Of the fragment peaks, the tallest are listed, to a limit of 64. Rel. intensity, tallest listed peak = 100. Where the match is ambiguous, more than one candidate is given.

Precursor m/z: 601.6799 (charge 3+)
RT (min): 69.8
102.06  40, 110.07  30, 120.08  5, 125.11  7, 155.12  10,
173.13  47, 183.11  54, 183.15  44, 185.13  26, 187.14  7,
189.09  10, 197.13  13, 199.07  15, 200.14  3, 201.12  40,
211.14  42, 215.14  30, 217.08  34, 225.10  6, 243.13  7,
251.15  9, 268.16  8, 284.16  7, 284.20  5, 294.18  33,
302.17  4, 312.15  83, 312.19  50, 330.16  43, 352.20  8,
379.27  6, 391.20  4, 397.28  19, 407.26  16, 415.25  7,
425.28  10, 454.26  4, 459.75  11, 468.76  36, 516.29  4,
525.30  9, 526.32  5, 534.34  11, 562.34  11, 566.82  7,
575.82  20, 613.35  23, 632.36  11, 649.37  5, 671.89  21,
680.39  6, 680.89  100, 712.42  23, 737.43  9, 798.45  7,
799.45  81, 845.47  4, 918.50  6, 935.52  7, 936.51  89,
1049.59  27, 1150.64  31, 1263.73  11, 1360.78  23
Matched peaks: y1 (185.13), y2 (284.20), y3 (397.28), y4 (526.32), y5 (613.35), y6 (712.42), y7 (799.45), y8 (936.51), y8^2 (468.76), y9 (1049.59), y9^2 (525.30), y10 (1150.64), y10^2 (575.82), y11 (1263.73), y11^2 (632.36), y12 (1360.78), y12^2 (680.89), y13^2 (737.43), y15^2 (845.47), b2 (201.12), b3 (330.16), y3-H2O (379.27), y8-H2O (918.50), y8-H2O^2 (459.75), y9-H2O^2 (516.29), y10-H2O^2 (566.82), y12-H2O^2 (671.89), b2-H2O (183.11), b3-H2O (312.15), a2 (173.13), a3 (302.17), int(IP-CO) (183.15), int(LT-CO) (187.14), int(SE-CO) (189.09), int(LT-H2O) (197.13), int(SE-H2O) (199.07), int(IP) (211.14), int(LT) (215.14), int(SE) (217.08), int(HS) (225.10), int(EI) (243.13), int(LH) (251.15), int(PLT-H2O) (294.18), int(PLT) (312.19), int(TLH) (352.20), int(PLTLH) (562.34), int(PLTLHS) (649.37), imm E (102.06), imm H (110.07)
Suggested sequence: LSEIPLTLHSVSELVR[Label:13C(6)15N(4)] - 99%
Modified residues: a heavy SILAC label on R16
Chemical formula: C74[13C]6H137N17[15N]4O25
Monoisotopic mass: 1802.0177 Da
Precursor error: +0.1 ppm
Matched intensity: 92%
Bond coverage: 15 of 15
Source protein: Tyrosine-protein kinase BAZ1B (BAZ1B, Q9UIG0)
Location: 678-693
Organism: Homo sapiens
Precursor neutral mass: 1802.018 Da

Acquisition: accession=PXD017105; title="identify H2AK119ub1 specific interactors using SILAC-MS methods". The sample analysed here came from Homo sapiens. Conditions of this sample: strain: HEK293T; material: nuclear extract pull-down; extract: mononucleosome pull-down, in-gel digest; bait: H2AK119ub1 mononucleosome and unmodified H2A mononucleosome mixed. The peptides result from digestion with trypsin. The peptide ions were fragmented by HCD; the mass spectrometer was Q Exactive.